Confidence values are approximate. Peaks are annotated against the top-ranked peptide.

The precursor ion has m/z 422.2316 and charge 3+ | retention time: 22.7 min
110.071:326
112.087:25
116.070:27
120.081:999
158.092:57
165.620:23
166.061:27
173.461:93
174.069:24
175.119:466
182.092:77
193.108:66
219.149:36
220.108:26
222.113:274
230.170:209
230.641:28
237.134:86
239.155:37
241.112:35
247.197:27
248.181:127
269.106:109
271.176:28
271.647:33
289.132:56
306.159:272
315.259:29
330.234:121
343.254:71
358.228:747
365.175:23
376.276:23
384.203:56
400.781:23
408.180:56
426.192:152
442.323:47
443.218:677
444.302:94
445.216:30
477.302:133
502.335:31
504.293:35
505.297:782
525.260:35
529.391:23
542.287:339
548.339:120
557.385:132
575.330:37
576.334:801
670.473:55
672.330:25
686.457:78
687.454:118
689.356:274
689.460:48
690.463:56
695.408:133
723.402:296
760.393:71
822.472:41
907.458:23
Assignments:
* 175.119 = y1 +R
* 306.159 = y2 +M
* 443.218 = y3 +H
* 222.113 = y3^2
* 542.287 = y4 +V
* 271.647 = y4^2
* 689.356 = y5 +F
* 760.393 = y6 +A
* 907.458 = y7 +F
* 358.228 = b1 +(tmt)-Q
* 505.297 = b2 +F
* 576.334 = b3 +A
* 723.402 = b4 +F
* 822.472 = b5 +V
* 158.092 = y1-17
* 289.132 = y2-17
* 426.192 = y3-17
* 525.260 = y4-17
* 672.330 = y5-17
* 330.234 = a1
* 477.302 = a2
* 548.339 = a3
* 695.408 = a4
* 237.134 = VH internal
* 241.112 = HM-28 internal
* 269.106 = HM internal
* 384.203 = FVH internal
* 110.071 = H immonium
* 112.087 = R-17 immonium
* 120.081 = F immonium
* 230.170 = intact tag
Likeliest peptide: (tmt)-QFAFVHMR - 0.99
Molecular formula: C56[13C]4H90N15[15N]O12S; Error: -1.6 ppm; Bond coverage: 7 of 7; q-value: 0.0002; Source protein: RNA-binding protein 14 (RBM14, Q96PK6); Position in protein: 36-43; Taxon: Homo sapiens

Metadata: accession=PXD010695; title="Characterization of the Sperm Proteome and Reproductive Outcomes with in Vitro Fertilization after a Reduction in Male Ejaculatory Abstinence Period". Sample: Homo sapiens. Sample details: material: sperm from semen; clinical group: normal. Proteins were cut into peptides with trypsin. Instrument: Orbitrap Fusion; fragmentation: HCD.